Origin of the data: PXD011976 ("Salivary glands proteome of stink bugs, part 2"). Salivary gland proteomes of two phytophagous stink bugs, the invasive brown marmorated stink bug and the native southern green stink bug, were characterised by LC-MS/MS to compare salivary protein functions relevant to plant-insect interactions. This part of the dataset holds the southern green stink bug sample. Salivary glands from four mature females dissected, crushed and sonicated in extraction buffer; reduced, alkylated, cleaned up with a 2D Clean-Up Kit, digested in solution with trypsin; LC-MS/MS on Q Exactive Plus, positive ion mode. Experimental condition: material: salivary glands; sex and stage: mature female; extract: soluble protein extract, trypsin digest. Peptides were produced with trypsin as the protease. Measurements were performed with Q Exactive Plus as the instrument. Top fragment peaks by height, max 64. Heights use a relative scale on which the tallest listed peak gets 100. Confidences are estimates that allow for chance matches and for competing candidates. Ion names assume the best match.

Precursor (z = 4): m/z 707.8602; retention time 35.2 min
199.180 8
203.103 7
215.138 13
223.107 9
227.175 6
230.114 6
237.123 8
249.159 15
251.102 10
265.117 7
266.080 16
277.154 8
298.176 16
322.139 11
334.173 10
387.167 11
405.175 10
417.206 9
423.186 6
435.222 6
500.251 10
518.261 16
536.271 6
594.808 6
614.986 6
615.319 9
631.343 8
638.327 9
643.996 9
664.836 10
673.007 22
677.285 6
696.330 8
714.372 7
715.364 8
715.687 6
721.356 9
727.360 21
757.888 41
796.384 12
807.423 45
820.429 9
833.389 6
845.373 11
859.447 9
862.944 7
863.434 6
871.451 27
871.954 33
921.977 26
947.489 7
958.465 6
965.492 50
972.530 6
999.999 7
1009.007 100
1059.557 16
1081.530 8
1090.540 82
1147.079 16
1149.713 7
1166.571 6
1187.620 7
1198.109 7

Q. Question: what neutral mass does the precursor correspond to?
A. 2827.412 Da, found by subtracting 1.00728 from the m/z and multiplying the difference by 4.

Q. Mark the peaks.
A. 203.103 [int. TT], 215.138 [int. TL], 223.107 [int. YS-CO], 230.114 [int. TQ], 237.123 [int. YT-CO], 249.159 [int. LY-CO], 251.102 [int. YS], 265.117 [int. YT], 277.154 [int. LY], 322.139 [int. GYT], 334.173 [b3], 423.186 [int. GYTT], 435.222 [b4], 518.261 [b5-H2O], 536.271 [b5], 614.986 [y15^3], 615.319 [y15^3 13C], 631.343 [b6-H2O], 643.996 [y16^3], 664.836 [y10^2], 673.007 [y17^3], 696.330 [y5], 714.372 [y11^2], 727.360 [y18^3], 757.888 [y12^2], 807.423 [y13^2], 833.389 [y6], 862.944 [y14-NH3^2], 871.451 [y14^2], 871.954 [y14^2 13C], 921.977 [y15^2], 965.492 [y16^2], 999.999 [y17-H2O^2], 1009.007 [y17^2], 1081.530 [y18-H2O^2], 1090.540 [y18^2], 1147.079 [y19^2]

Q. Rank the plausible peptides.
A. IGYTTLYSSTQVSVRPLEHTQYER (99%)

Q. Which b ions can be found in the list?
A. b3, b4 and b5.